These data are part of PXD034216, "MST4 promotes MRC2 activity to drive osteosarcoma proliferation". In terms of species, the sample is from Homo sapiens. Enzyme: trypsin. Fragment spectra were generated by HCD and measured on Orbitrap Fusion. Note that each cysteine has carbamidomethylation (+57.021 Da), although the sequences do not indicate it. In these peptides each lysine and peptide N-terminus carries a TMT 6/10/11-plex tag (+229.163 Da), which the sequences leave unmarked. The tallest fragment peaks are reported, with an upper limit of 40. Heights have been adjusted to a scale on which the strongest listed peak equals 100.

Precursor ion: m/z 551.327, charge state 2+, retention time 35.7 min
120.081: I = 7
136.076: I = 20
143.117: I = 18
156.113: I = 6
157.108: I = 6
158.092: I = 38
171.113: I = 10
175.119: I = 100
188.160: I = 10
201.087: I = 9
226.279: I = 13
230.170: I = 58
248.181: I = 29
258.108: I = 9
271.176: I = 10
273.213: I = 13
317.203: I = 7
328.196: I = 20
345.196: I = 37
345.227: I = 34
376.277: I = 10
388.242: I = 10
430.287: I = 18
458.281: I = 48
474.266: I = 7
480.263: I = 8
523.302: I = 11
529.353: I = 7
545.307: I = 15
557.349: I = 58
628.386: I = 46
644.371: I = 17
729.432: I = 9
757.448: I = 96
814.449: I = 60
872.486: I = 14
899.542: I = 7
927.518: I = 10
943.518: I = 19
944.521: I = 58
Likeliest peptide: DIVAEGLR, 99%
Modified residues: only the fixed ones | Formula: C45[13C]4H85N12[15N]O15 | Calculated monoisotopic mass: 1100.6393 Da | Share of listed intensity explained: 64% | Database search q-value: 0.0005 | Observed mass: 1100.639 Da
Peak identities:
- 175.119: y1 +R
- 345.227: y3 +GL
- 474.266: y4 +E
- 545.307: y5 +A
- 644.371: y6 +V
- 345.196: b1 +D
- 458.281: b2 +I
- 557.349: b3 +V
- 628.386: b4 +A
- 814.449: b6 +EG
- 157.108: y1-H2O
- 158.092: y1-NH3
- 271.176: y2-NH3
- 328.196: y3-NH3
- 317.203: a1
- 430.287: a2
- 529.353: a3
- 143.117: internal-VA-CO
- 171.113: internal-VA
- 201.087: internal-AE
- 258.108: internal-AEG
- 230.170: whole tag